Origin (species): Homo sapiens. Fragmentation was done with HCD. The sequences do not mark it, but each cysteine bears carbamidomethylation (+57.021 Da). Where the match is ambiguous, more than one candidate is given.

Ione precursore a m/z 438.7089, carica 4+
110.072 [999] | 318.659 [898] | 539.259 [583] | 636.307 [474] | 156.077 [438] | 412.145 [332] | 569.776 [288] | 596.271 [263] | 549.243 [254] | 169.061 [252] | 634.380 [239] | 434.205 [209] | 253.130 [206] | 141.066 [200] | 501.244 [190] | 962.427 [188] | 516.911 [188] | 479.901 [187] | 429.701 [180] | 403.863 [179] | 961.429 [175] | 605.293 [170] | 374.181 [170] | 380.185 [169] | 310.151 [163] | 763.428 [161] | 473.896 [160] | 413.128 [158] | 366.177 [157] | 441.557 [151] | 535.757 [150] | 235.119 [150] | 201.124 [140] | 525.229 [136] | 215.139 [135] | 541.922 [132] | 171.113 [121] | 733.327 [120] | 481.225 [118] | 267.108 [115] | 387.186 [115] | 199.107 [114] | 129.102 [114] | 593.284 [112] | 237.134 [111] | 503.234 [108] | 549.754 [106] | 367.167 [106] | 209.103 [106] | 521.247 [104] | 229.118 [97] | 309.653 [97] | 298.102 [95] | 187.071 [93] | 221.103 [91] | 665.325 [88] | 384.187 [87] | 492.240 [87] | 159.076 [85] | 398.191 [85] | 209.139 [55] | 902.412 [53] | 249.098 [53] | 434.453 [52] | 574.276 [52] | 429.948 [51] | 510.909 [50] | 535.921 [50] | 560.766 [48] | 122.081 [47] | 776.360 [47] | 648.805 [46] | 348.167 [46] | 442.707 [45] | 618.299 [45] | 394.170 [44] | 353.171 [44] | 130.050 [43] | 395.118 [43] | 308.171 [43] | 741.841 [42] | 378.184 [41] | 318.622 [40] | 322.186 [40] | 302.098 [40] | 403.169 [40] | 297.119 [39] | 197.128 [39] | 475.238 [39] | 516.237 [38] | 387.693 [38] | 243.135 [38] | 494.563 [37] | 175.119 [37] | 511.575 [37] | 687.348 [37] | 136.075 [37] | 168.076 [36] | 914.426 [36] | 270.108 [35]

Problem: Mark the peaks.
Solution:
156.077,y(1)+ +H
253.130,y(2)+ +P
310.151,y(3)+ +G
539.259,y(6)+ +TGA
636.307,y(7)+ +P
318.659,y(7)++
387.186,y(8)++ +H
902.412,y(9)+ +Q(+0.98)
501.244,y(10)++ +V
569.776,y(11)++ +H
380.185,y(11)+++
605.293,y(12)++ +A
403.863,y(12)+++
441.557,y(13)+++ +L
479.901,y(14)+++ +D
541.922,y(16)+++ +GE
235.119,y(2)-H2O+
521.247,y(6)-H2O+
618.299,y(7)-H2O+
309.653,y(7)-H2O++
378.184,y(8)-H2O++
442.707,y(9)-H2O++
492.240,y(10)-H2O++
560.766,y(11)-H2O++
168.076,b(2)-H2O+
169.061,b(2)-NH3+
297.119,b(3)-H2O+
298.102,b(3)-NH3+
412.145,b(4)-H2O+
413.128,b(4)-NH3+
525.229,b(5)-H2O+
596.271,b(6)-H2O+
733.327,b(7)-H2O+
367.167,b(7)-H2O++
961.429,b(9)-H2O+
962.427,b(9)-NH3+
481.225,b(9)-H2O++
549.754,b(10)-H2O++
648.805,b(12)-H2O++
741.841,b(15)-NH3++
434.205,precursor-H2O++++
434.453,precursor-NH3++++
141.066,internal TG-H2O
159.076,internal TG
171.113,internal PT-CO
187.071,internal GE
199.107,internal PT
201.124,internal DL-CO
209.103,internal AH
209.139,internal HV-CO
229.118,internal DL
237.134,internal HV
267.108,internal Q(+0.98)H
302.098,internal GED
308.171,internal AHV
322.186,internal LAH
366.177,internal HVQ(+0.98)
384.187,internal PTGAG
503.234,internal HVQ(+0.98)H
110.072,imm. H

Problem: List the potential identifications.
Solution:
- QGEDLAHVQ(+0.98)HPTGAGPH 99%

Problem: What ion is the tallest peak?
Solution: mz=110.072; ion=imm. H; description=the immonium ion of histidine

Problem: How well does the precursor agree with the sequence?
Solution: Theoretical m/z 438.7079; mass error +2.4 ppm.

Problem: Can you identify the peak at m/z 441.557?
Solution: The ion at m/z 441.557 is y(13)+++, corresponding to the last 13 residues (LAHVQHPTGAGPH), charge 3+.

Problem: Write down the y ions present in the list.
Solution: y1, y2, y3, y6, y7, y8, y9, y10, y11, y12, y13, y14 and y16.